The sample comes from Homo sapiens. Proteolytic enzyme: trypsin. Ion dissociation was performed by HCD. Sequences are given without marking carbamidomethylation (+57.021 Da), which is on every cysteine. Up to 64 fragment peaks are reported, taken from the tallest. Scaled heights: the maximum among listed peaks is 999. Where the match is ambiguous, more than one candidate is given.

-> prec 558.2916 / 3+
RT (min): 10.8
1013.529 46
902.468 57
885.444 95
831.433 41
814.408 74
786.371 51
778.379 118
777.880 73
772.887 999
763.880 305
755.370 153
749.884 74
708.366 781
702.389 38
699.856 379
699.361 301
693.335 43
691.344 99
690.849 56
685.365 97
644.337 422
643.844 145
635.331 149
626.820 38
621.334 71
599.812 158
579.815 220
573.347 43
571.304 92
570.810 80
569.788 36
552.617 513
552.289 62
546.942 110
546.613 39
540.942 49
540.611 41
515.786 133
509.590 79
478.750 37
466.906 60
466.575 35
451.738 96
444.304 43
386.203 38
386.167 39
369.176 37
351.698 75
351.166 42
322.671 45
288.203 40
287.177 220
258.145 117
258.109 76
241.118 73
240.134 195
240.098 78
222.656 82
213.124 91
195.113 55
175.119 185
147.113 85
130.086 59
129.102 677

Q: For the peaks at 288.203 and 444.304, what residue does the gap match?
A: The peaks are 156.101 apart, matching arginine (R) with residue mass 156.101.

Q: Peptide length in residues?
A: Residue count: 13.

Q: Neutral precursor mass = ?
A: 1671.853 Da, from (m/z − 1.00728) × 3.

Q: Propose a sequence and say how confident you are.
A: KEQEQKAEEERIR (prob. 99%)

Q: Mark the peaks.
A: 175.119 [y1] | 222.656 [y3++] | 240.098 [EQ-H2O internal] | 240.134 [b2-H2O] | 241.118 [b2-NH3] | 258.109 [EQ internal] | 258.145 [b2] | 287.177 [y4++] | 288.203 [y2] | 351.698 [y5++] | 369.176 [b3-NH3] | 386.167 [QEQ internal] | 386.203 [b3] | 444.304 [y3] | 451.738 [y7++] | 515.786 [y8++] | 552.289 [p-H2O+++] | 552.617 [p-NH3+++] | 570.810 [y9-H2O++] | 571.304 [y9-NH3++] | 573.347 [y4] | 579.815 [y9++] | 635.331 [y10-H2O++] | 644.337 [y10++] | 685.365 [y5-NH3] | 693.335 [b11++] | 699.361 [y11-H2O++] | 699.856 [y11-NH3++] | 702.389 [y5] | 708.366 [y11++] | 749.884 [b12++] | 763.880 [y12-H2O++] | 772.887 [y12++] | 814.408 [y6-NH3] | 831.433 [y6] | 885.444 [y7-NH3] | 902.468 [y7] | 1013.529 [y8-NH3]